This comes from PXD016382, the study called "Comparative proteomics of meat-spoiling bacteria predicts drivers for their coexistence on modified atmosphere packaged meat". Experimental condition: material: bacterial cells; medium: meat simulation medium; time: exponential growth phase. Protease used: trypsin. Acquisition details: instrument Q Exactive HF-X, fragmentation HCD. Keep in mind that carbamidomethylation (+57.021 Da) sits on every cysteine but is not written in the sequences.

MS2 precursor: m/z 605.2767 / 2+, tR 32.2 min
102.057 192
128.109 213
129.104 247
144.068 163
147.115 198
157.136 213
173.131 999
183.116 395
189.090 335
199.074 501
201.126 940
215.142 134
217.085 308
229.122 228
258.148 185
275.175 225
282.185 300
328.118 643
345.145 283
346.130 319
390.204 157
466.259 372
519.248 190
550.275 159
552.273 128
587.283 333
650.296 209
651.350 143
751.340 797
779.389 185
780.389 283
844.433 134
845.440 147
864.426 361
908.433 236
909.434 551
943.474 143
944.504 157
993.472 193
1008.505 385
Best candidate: DTEITMEDQK (0.99)
Molecular formula: C48H80N12O22S
Calculated mass: 1208.5231 Da
Intensity explained: 41%
Bonds covered: 8 of 9
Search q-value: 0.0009
Precursor neutral mass: 1208.539 Da
Residues the ladder does not order: D1-T2
Peak identities: 147.115 is y1, 275.175 is y2, 390.204 is y3, 519.248 is y4, 650.296 is y5, 751.340 is y6, 864.426 is y7, 993.472 is y8, 217.085 is b2, 346.130 is b3, 129.104 is y1-H2O, 258.148 is y2-NH3, 199.074 is b2-H2O, 328.118 is b3-H2O, 189.090 is a2, 102.057 is imm. E